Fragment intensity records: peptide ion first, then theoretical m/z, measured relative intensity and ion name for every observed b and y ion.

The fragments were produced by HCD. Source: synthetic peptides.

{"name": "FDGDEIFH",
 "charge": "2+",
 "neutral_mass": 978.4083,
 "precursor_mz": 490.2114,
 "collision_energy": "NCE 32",
 "peakList": [[156.077, 999, "y1"], [263.103, 310, "b2"], [303.145, 909, "y2"], [320.124, 50, "b3"], [416.229, 130, "y3"], [435.151, 30, "b4"], [545.272, 100, "y4"], [564.194, 30, "b5"], [660.299, 40, "y5"], [677.278, 20, "b6"], [717.320, 370, "y6"], [832.347, 300, "y7"]]}

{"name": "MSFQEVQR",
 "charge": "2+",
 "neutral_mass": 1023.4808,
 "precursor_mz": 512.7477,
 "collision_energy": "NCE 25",
 "peakList": [[175.119, 230, "y1"], [219.080, 639, "b2"], [303.178, 280, "y2"], [330.177, 110, "y5++"], [366.148, 80, "b3"], [402.246, 410, "y3"], [403.711, 899, "y6++"], [447.227, 140, "y7++"], [494.207, 110, "b4"], [531.289, 959, "y4"], [623.249, 70, "b5"], [659.347, 949, "y5"], [722.318, 30, "b6"], [806.416, 959, "y6"], [850.376, 20, "b7"], [893.448, 999, "y7"]]}

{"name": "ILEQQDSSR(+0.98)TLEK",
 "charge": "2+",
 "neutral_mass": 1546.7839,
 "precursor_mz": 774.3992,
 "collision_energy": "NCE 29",
 "peakList": [[147.113, 220, "y1"], [227.175, 999, "b2"], [276.155, 290, "y2"], [356.218, 320, "b3"], [389.239, 230, "y3"], [484.277, 170, "b4"], [490.287, 529, "y4"], [532.765, 60, "y9++"], [580.283, 10, "b10++"], [596.794, 160, "y10++"], [612.335, 120, "b5"], [647.372, 120, "y5"], [661.315, 100, "y11++"], [717.857, 110, "y12++"], [727.362, 90, "b6"], [734.404, 230, "y6"], [814.394, 20, "b7"], [821.436, 400, "y7"], [901.426, 30, "b8"], [936.463, 689, "y8"], [1064.522, 539, "y9"], [1159.559, 40, "b10"], [1192.580, 290, "y10"], [1321.623, 360, "y11"], [1434.707, 30, "y12"]]}

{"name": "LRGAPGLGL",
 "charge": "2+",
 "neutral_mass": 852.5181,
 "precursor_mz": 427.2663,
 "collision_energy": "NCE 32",
 "peakList": [[132.102, 629, "y1"], [189.123, 779, "y2"], [270.192, 40, "b2"], [276.666, 20, "b6++"], [302.207, 20, "y3"], [327.214, 30, "b3"], [333.208, 40, "b7++"], [361.719, 20, "b8++"], [398.251, 150, "b4"], [456.282, 60, "y5"], [552.325, 999, "b6"], [665.409, 549, "b7"], [722.431, 609, "b8"], [740.441, 10, "y8"]]}

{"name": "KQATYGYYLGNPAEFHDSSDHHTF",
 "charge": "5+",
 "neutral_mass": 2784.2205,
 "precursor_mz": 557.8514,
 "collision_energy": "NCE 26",
 "peakList": [[110.071, 100, "H immonium"], [166.086, 529, "y1"], [267.134, 100, "y2"], [271.130, 30, "y4++"], [404.193, 70, "y3"], [406.701, 70, "b7++"], [429.246, 90, "b4"], [509.548, 829, "y13+++"], [541.252, 110, "y4"], [544.774, 30, "b9++"], [547.562, 170, "y14+++"], [566.569, 50, "y15+++"], [592.309, 110, "b5"], [604.264, 160, "y16+++"], [615.252, 100, "y10++"], [649.330, 529, "b6"], [658.619, 70, "y17+++"], [679.773, 140, "y11++"], [763.818, 999, "y13++"], [812.394, 500, "b7"], [820.840, 70, "y14++"], [849.351, 460, "y15++"], [905.893, 50, "y16++"], [945.370, 40, "y8"], [975.457, 260, "b8"]]}

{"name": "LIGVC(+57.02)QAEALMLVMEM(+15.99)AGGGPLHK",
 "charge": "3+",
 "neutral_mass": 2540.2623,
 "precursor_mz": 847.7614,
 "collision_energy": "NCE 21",
 "peakList": [[227.175, 533, "b2"], [284.197, 133, "b3"], [383.265, 200, "b4"], [900.446, 67, "y17++"], [935.965, 133, "y18++"], [999.994, 200, "y19++"], [1080.009, 733, "y20++"], [1158.054, 999, "y22++"]]}